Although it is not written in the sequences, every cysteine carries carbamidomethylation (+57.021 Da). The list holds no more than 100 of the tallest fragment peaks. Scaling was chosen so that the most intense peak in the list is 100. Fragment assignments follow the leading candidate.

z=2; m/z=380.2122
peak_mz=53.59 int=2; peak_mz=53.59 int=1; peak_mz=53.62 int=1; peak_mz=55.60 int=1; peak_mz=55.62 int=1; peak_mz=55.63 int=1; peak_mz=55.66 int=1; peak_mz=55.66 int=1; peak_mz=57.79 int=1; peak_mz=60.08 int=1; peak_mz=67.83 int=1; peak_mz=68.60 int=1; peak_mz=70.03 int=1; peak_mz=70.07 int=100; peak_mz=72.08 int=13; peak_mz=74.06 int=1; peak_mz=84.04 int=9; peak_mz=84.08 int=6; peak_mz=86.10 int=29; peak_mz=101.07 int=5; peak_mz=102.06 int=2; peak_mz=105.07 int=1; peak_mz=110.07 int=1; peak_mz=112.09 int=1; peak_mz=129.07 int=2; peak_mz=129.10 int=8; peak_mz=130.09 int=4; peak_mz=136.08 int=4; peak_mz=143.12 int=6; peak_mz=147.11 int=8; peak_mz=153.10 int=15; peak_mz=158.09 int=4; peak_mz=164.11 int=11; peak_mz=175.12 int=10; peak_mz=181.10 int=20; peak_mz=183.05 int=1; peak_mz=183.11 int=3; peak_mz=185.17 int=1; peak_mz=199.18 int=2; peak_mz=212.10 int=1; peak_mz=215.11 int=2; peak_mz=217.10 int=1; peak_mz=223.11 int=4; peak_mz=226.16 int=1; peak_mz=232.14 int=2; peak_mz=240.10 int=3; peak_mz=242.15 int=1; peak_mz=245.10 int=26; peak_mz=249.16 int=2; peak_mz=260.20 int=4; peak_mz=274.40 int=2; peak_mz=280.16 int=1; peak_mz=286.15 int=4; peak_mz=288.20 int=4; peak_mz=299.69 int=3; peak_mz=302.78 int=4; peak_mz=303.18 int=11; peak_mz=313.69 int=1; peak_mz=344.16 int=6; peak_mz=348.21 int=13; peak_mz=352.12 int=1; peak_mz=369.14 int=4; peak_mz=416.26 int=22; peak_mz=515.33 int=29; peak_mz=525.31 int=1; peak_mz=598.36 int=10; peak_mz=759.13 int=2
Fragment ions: y(1)+ +R = 175.12, y(2)+ +G = 232.14, y(3)+ +A = 303.18, y(4)+ +I = 416.26, y(5)+ +V = 515.33, b(2)+ +PM(+15.99) = 245.10, b(3)+ +V = 344.16, y(1)-NH3+ = 158.09, y(2)-NH3+ = 215.11, y(3)-NH3+ = 286.15, y(6)-CH4SO+ = 598.36, b(2)-CH4SO+ = 181.10, b(3)-CH4SO+ = 280.16, a(2)+ = 217.10, precursor-CH4SO++ = 348.21, AG-CO internal = 101.07, AG internal = 129.07, IAG internal = 242.15, imm P = 70.07, imm V = 72.08, imm L/I = 86.10, imm R-NH3 = 112.09
Shortlist:
  PM(+15.99)VIAGR | 0.98
Modified residues: oxidation on M2
Chemical formula: C32H58N10O9S
Monoisotopic mass: 758.4109 Da
Mass error: -1.4 ppm
Backbone bonds with an ion: 5 of 6
Stretches of unproven order: P1-M2

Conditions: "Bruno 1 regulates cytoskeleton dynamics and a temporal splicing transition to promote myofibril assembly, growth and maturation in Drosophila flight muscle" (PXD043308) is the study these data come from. The material is from Drosophila melanogaster. Experimental condition: material: flight muscle. The proteins were cleaved with trypsin. How were the spectra acquired? On Q Exactive HF, using HCD.